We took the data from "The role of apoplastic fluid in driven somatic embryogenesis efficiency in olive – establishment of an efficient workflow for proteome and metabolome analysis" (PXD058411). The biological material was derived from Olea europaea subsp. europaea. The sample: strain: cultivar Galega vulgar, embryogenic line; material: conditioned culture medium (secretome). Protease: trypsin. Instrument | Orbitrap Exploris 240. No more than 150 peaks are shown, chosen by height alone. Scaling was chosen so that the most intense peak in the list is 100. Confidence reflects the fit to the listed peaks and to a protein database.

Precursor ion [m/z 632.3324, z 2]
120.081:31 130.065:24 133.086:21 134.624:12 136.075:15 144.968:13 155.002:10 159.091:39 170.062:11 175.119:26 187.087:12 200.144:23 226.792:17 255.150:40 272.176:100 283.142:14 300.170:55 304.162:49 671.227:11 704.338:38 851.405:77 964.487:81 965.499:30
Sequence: WLIFWVDER
Est. probability: 0.99
Modifications: none
Molecular formula: C63H86N14O14
Calculated mass: 1262.6448 Da
Precursor error: +4.3 ppm
Intensity explained: 66%
Bond coverage: 5 of 8
Observed mass: 1262.650 Da
Stretches of unproven order: W1-L2, W5-D7
Matched peaks: imm. F (120.081); imm. W (159.091); y1 (175.119); a2 (272.176); b2 (300.170); y2 (304.162); y5 (704.338); y6 (851.405); y7 (964.487)